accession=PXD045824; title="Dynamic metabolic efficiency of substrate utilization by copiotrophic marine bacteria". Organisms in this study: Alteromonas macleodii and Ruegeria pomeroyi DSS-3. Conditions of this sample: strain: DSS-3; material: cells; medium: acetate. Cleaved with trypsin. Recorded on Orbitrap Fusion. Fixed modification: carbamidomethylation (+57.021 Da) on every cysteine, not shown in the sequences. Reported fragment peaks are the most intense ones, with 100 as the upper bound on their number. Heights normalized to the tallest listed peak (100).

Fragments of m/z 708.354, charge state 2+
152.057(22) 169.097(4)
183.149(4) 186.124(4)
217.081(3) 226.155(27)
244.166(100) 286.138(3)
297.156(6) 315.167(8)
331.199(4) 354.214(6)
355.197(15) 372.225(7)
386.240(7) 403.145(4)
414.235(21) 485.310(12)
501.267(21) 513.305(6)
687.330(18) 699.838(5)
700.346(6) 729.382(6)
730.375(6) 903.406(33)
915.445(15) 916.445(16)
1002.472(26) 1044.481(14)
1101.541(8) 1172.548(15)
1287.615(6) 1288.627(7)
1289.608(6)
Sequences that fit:
1. KGEVVTDADEQPK (99%)
Elemental formula: C59H98N16O24
Calculated mass: 1414.6940 Da
Share of listed intensity explained: 91%
Backbone bonds with an ion: 9 of 12
Source protein: Acetyl-CoA C-acetyltransferase (SPO3408, Q5LN04)
Location: 207-219
Organism: Ruegeria pomeroyi
Residues the ladder does not order: T6-D7, A8-D9, P12-K13
Marked peaks: b2-NH3 at 169.097, b2 at 186.124, internal-TD at 217.081, y2-H2O at 226.155, y2 at 244.166, internal-GEV at 286.138, b3-H2O at 297.156, b3 at 315.167, y3-H2O at 354.214, y3-NH3 at 355.197, y3 at 372.225, a4 at 386.240, internal-TDAD at 403.145, b4 at 414.235, a5 at 485.310, y4 at 501.267, b5 at 513.305, y6 at 687.330, prec-NH3^2+ at 699.838, prec-NH3^2+ M+1 at 700.346, b7 at 729.382, y8 at 903.406, b9 at 915.445, b9 M+1 at 916.445, y9 at 1002.472, b10 at 1044.481, y10 at 1101.541, b11 at 1172.548, y12 at 1287.615, y12 M+1 at 1288.627